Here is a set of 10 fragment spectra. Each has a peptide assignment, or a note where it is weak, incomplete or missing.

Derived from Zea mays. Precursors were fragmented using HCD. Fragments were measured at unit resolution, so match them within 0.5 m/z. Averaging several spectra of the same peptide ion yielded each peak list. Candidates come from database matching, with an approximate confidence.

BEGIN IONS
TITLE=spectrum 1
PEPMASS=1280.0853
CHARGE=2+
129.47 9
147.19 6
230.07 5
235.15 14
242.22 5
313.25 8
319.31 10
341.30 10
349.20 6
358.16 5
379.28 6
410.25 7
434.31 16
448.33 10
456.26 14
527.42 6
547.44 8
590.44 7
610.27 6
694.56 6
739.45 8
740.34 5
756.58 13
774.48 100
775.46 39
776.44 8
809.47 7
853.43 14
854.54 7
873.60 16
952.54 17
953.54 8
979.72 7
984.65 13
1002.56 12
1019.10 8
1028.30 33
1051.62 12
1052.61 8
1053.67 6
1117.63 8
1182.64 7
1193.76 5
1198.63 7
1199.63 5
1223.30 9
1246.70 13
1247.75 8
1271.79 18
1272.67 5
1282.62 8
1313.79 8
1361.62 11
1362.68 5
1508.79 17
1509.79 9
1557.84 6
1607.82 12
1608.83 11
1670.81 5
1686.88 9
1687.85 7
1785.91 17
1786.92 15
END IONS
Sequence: NN(+0.98)AGFPHNVVFDEDEVPSGVDATK (50%) or N(+0.98)NAGFPHNVVFDEDEVPSGVDATK (45%)
Positional isomers that this scan does not fully resolve.
Peak labels for the first candidate: y1 147.19, y3 319.31, y4 434.31, y6 590.44, y8 774.48, y9 873.60, y10 1002.56, y11 1117.63, y12 1246.70, y13 1361.62, y14 1508.79, y15 1607.82, y18^2 979.72, y19^2 1028.30, y23^2 1223.30, b2 230.07, b4 358.16, b7 739.45, b8 853.43, b9 952.54, b10 1051.62, b11 1198.63, b12 1313.79, b14 1557.84, b15 1686.88, b16 1785.91, y8-18 756.58, y10-18 984.65, y19-18^2 1019.10, b4-17 341.30, y8+i 775.46, b8+i 854.54, b9+i 953.54, b10+i 1052.61, b11+i 1199.63, y12+i 1247.75, y13+i 1362.68, y14+i 1509.79, y15+i 1608.83, b15+i 1687.85, b16+i 1786.92

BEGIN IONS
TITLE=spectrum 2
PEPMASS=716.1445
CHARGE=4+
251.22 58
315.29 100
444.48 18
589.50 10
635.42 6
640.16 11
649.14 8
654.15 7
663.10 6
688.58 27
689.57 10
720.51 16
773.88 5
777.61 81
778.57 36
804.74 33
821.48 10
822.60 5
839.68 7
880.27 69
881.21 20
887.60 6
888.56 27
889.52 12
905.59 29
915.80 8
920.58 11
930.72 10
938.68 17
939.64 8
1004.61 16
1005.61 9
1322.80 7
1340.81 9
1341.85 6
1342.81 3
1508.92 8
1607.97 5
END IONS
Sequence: LHPPAPLLVPHESTTPAVVQGYEIPAK (90%)
Mods: none
Intensity explained: 69%
Peak labels: y3 315.29, y6 720.51, y7 777.61, y8 905.59, y9 1004.61, b2 251.22, b8 839.68, b9 938.68, b17^2 880.27, b25^2 1322.80, y8-18 887.60, y8-17 888.56, b18-18^2 or b9-18 920.58, y7+i 778.57, y8-17+i 889.52, b9+i 939.64, y9+i 1005.61

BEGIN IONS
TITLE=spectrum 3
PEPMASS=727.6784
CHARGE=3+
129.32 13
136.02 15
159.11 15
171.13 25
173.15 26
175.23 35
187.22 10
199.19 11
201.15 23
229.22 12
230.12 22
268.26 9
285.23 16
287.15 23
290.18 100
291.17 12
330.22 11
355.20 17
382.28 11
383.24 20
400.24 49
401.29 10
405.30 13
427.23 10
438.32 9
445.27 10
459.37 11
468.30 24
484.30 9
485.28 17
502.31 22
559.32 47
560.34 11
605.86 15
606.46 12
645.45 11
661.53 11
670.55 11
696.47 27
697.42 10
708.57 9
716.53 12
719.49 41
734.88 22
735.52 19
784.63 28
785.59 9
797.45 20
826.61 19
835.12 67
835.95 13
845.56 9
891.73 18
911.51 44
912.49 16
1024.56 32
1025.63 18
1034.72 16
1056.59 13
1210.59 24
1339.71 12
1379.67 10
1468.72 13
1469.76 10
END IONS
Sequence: LGNDITVEEWLNTHGPN(+0.98)DR (99%)
Mods: deamidation on N17
Intensity explained: 61%
Peak labels: y1 175.23, y2 290.18, y3 405.30, y4 502.31, y5 559.32, y7 797.45, y8 911.51, y9 1024.56, y10 1210.59, y10^2 605.86, y11 1339.71, y11^2 670.55, y12 1468.72, y13^2 784.63, y14^2 835.12, y15^2 891.73, y18^2 1034.72, b2 171.13, b3 285.23, b4 400.24, y4-18 484.30, y11-18^2 661.53, b3-17 268.26, b4-18 382.28, b4-17 383.24, y6 or b7-17 696.47, Imm-W 159.11, b4+i 401.29, y5+i 560.34, y8+i 912.49, y9+i 1025.63, y12+i 1469.76

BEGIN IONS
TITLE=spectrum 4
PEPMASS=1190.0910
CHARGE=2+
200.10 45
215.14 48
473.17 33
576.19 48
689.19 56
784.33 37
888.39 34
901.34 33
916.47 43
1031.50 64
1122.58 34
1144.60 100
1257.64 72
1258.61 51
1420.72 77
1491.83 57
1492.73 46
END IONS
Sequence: NVAAGM(+15.99)TGGLAYILDEDDTLVPK (90%)
Mods: oxidation on M6
Intensity explained: 66%
Peak labels: y8 916.47, y9 1031.50, y10 1144.60, y11 1257.64, y12 1420.72, y13 1491.83, b10 888.39, b12 1122.58, y11+i 1258.61, y13+i 1492.73

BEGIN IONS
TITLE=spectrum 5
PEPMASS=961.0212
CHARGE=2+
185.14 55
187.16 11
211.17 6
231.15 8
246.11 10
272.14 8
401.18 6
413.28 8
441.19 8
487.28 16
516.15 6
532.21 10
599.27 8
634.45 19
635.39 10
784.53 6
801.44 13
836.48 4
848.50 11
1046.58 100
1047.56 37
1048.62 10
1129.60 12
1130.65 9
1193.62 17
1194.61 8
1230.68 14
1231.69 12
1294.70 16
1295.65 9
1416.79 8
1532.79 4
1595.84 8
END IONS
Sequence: LVIDGETM(+15.99)PTTLFQLVK (99%)
Mods: oxidation on M8
Intensity explained: 72%
Peak labels: y2 246.11, y4 487.28, y5 634.45, y7 848.50, y9 1046.58, y10 1193.62, y11 1294.70, y14 1595.84, b4 441.19, b13-18 1416.79, a2 185.14, a4 413.28, a6 599.27, y5+i 635.39, y9+i 1047.56, y10+i 1194.61, y11+i 1295.65

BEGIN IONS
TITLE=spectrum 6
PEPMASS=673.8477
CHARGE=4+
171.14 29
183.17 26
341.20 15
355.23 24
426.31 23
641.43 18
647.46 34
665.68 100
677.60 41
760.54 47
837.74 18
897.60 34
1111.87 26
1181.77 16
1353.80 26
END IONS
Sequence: LGDNAEVLGYGHLGDGNLHLNIVSSK (90%)
Mods: none
Intensity explained: 79%
Peak labels: y6 647.46, y7 760.54, y8 897.60, y11 1181.77, y13 1353.80, y13^2 677.60, y19^3 665.68, y21^2 1111.87, b2 171.14, b9-18^2 426.31

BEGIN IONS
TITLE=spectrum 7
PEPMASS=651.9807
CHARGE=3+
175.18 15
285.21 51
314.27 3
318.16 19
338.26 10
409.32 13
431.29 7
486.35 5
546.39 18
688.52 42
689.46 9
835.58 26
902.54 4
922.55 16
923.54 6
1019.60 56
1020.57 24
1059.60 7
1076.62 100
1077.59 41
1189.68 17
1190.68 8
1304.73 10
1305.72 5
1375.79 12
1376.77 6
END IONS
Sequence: NGIYMADIGPSFAAHAYR (99%)
Mods: none
Intensity explained: 92%
Peak labels: y1 175.18, y2 338.26, y3 409.32, y4 546.39, y8 922.55, y9 1019.60, y10 1076.62, y11 1189.68, y12 1304.73, y13 1375.79, b3 285.21, y10-17 1059.60, b4-17 431.29, y6 or y13^2 688.52, y7 or y15^2 835.58, y8+i 923.54, y9+i 1020.57, y10+i 1077.59, y11+i 1190.68, y12+i 1305.72, y13+i 1376.77

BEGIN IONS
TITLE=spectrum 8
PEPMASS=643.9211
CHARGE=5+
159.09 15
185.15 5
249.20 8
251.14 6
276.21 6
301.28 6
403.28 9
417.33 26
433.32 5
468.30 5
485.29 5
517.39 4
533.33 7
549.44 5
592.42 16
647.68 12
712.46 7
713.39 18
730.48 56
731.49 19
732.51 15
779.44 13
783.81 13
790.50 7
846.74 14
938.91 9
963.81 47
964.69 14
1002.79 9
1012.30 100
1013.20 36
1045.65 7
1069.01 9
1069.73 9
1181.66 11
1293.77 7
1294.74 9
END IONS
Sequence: MGSYLGVAAASANPPHFIHLC(+57.02)YKPTDGNVK (90%)
Mods: carbamidomethylation on C21
Intensity explained: 61%
Peak labels: y4 417.33, y7 730.48, y10 1181.66, y11 1294.74, y14^2 846.74, y16^2 963.81, y17^2 1012.30, y18^2 1069.01, b3 276.21, b8 779.44, y7-18 712.46, y7-17 or y18^3 713.39, y21-18^3 or y21-17^3 783.81, y7+i 731.49

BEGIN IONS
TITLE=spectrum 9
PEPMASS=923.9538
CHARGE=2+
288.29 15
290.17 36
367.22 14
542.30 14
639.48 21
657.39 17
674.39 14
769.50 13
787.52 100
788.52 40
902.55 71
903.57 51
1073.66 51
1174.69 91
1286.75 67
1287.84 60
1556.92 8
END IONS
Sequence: LC(+57.02)ESALTAVDGSPHYVK (90%)
Mods: carbamidomethylation on C2
Intensity explained: 65%
Peak labels: y7 787.52, y8 902.55, y12 1286.75, b6 674.39, y7-18 769.50, y15-17 1556.92, b6-17 657.39, y7+i 788.52, y8+i 903.57, y12+i 1287.84

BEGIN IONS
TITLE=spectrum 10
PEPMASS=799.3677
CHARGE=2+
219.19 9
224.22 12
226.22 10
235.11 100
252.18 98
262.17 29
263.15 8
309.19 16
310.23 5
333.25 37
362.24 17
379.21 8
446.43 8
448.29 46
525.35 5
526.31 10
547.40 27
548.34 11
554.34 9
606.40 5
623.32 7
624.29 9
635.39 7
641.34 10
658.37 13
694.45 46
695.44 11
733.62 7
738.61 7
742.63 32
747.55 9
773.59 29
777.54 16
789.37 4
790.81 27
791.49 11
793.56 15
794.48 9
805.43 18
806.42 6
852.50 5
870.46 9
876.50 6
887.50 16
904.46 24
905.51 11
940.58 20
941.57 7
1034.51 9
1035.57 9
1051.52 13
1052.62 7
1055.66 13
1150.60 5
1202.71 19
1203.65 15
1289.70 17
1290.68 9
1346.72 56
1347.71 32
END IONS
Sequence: NHGSFDFVFVDADK (99%)
Mods: none
Intensity explained: 79%
Peak labels: y2 262.17, y3 333.25, y4 448.29, y5 547.40, y6 694.45, y7 793.56, y8 940.58, y9 1055.66, y10 1202.71, y11 1289.70, y12 1346.72, y13^2 742.63, b2 252.18, b3 309.19, b6 658.37, b7 805.43, b8 904.46, b9 1051.52, b10 1150.60, y13-18^2 733.62, b2-17 235.11, b4-17 379.21, b5-18 525.35, b5-17 526.31, b6-17 641.34, b8-17 887.50, b9-17 1034.51, a2 224.22, a8 876.50, y5+i 548.34, y6+i 695.44, y7+i 794.48, b7+i 806.42, b8+i 905.51, y8+i 941.57, b9+i 1052.62, y10+i 1203.65, y11+i 1290.68, y12+i 1347.71